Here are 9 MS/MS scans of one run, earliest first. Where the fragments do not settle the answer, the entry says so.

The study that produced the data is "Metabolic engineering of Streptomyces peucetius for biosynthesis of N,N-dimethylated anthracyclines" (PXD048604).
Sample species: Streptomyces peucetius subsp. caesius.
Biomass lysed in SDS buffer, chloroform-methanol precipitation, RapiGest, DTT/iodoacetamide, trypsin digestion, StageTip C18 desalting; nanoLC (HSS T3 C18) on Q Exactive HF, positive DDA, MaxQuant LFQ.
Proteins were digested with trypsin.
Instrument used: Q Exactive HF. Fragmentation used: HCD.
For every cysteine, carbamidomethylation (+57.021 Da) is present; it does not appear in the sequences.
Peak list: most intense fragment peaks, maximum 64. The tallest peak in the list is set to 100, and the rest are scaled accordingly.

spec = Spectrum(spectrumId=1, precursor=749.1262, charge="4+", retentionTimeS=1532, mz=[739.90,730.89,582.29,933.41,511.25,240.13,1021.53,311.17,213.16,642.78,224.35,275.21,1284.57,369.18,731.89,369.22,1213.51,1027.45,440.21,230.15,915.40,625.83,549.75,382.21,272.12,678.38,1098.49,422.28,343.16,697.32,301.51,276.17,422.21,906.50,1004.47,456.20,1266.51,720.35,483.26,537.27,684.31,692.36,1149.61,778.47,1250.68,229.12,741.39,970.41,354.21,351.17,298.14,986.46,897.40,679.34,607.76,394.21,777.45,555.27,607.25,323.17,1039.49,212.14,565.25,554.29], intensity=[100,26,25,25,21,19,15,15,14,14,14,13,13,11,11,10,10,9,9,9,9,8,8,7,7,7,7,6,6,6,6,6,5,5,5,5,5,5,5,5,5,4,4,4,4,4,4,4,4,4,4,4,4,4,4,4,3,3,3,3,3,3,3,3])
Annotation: none
What it could be: no reliable match
Measured neutral mass: 2992.476 Da

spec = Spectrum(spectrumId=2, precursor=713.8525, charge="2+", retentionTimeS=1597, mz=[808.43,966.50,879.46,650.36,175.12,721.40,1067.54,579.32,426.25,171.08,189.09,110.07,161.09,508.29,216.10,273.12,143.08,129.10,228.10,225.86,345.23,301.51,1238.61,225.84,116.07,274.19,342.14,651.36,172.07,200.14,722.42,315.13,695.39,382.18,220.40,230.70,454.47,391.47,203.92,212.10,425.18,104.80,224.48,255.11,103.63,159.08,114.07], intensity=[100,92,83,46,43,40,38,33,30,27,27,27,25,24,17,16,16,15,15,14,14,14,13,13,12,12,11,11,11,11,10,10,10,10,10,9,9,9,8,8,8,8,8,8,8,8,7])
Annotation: none
What it could be: not identified
Measured neutral mass: 1425.690 Da

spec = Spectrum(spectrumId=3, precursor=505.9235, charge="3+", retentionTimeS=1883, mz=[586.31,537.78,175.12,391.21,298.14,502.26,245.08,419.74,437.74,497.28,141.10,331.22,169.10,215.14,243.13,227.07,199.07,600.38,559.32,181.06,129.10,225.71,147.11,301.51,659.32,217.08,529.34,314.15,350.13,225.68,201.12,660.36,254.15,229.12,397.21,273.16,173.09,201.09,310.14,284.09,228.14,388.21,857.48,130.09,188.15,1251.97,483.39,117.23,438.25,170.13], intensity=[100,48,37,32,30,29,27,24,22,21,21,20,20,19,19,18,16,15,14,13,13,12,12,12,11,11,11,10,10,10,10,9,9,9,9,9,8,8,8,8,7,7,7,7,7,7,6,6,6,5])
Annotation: none
What it could be: unknown
Measured neutral mass: 1514.749 Da

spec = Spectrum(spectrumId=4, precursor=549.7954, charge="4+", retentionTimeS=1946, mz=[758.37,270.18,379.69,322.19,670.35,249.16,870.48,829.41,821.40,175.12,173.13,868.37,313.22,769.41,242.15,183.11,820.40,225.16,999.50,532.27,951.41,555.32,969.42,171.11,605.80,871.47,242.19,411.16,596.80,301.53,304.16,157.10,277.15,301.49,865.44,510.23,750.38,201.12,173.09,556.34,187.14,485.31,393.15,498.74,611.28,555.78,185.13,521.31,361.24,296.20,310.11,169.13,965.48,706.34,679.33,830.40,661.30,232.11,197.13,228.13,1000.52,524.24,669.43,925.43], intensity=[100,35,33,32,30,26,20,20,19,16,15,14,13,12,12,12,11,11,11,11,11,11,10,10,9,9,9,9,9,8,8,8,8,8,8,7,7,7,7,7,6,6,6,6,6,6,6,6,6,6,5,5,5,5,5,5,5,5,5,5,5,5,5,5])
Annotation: none
What it could be: no peptide assigned
Measured neutral mass: 2195.152 Da

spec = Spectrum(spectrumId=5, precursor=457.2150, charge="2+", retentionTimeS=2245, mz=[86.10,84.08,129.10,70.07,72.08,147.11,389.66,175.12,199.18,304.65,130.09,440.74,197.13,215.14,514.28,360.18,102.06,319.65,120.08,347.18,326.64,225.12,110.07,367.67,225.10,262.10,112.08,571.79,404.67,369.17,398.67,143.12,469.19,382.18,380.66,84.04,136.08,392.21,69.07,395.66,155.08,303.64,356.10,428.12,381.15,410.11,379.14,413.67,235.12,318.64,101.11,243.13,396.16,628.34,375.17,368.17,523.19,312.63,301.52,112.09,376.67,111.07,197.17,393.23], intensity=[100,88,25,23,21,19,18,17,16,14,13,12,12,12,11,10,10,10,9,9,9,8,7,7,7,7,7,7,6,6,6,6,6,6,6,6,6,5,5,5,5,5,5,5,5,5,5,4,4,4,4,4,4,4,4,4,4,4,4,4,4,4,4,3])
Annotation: none
What it could be: none found
Measured neutral mass: 912.415 Da

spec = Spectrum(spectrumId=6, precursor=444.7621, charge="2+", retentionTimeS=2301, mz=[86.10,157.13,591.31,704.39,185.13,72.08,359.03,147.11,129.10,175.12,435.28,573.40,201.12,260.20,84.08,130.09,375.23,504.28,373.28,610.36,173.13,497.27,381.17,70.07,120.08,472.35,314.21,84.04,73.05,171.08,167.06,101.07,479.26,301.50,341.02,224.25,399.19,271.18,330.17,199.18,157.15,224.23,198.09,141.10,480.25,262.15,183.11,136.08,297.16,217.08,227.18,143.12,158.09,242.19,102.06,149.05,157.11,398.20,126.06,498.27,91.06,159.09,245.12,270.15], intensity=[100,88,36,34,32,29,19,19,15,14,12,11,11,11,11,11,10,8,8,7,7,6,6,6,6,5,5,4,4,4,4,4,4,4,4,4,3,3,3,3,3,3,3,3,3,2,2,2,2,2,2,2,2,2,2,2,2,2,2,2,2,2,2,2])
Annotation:
m/z 175.12: y1
m/z 262.15: y2
m/z 375.23: y3
m/z 504.28: y4
m/z 591.31: y5
m/z 704.39: y6
m/z 185.13: b2
m/z 158.09: y1-NH3
m/z 245.12: y2-NH3
m/z 157.13: a2
m/z 173.13: int. LS-CO
m/z 183.11: int. LS-H2O
m/z 199.18: int. IL-CO
m/z 201.12: int. LS
m/z 217.08: int. SE
m/z 227.18: int. IL
m/z 314.21: int. ILS
m/z 330.17: int. LSE
m/z 84.04: immonium E-H2O
m/z 86.10: immonium L/I
m/z 102.06: immonium E
What it could be:
  AILSELSR (prob. 95%)
Precursor error: +2.3 ppm | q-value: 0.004 | Source protein: MarR family transcriptional regulator (OGH68_14505, A0ABY6I9B6) | Measured neutral mass: 887.510 Da

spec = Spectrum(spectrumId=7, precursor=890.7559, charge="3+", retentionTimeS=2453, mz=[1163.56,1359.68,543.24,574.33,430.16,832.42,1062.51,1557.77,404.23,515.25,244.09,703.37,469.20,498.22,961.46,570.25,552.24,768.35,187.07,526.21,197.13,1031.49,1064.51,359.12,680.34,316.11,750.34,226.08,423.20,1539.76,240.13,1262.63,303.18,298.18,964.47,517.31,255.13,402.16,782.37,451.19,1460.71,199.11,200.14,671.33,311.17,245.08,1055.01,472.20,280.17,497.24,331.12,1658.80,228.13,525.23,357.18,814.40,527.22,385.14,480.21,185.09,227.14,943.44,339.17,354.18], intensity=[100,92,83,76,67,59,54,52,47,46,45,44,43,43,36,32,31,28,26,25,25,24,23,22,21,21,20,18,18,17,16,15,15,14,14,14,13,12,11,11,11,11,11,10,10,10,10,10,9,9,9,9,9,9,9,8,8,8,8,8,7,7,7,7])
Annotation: none
What it could be: unidentified
Measured neutral mass: 2669.246 Da

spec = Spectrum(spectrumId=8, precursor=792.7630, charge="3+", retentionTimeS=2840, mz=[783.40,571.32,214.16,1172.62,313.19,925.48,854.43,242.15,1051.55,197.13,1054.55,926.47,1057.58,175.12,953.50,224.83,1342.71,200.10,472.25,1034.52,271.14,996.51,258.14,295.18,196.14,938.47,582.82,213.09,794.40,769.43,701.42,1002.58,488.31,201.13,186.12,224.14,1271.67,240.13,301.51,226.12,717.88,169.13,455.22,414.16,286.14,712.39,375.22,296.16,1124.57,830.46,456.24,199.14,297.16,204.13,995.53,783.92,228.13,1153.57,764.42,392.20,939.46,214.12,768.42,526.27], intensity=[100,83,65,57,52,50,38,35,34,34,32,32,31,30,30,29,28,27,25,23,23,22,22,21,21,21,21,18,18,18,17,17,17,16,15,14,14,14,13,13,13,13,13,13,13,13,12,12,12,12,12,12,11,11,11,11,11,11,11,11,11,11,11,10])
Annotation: none
What it could be: unassigned
Measured neutral mass: 2375.267 Da

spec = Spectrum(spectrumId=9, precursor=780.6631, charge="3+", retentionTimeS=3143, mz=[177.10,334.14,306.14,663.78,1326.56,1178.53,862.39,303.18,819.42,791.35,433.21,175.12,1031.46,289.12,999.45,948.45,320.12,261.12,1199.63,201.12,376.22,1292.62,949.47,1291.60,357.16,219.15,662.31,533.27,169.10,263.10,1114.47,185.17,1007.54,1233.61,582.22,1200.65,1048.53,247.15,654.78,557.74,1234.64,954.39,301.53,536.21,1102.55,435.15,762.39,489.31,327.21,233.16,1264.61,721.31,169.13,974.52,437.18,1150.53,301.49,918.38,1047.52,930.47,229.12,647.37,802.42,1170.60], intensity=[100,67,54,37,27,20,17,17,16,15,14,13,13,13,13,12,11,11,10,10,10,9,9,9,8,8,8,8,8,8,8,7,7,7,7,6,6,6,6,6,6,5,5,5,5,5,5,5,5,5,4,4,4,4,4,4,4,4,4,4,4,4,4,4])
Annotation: none
What it could be: no confident match
Measured neutral mass: 2338.967 Da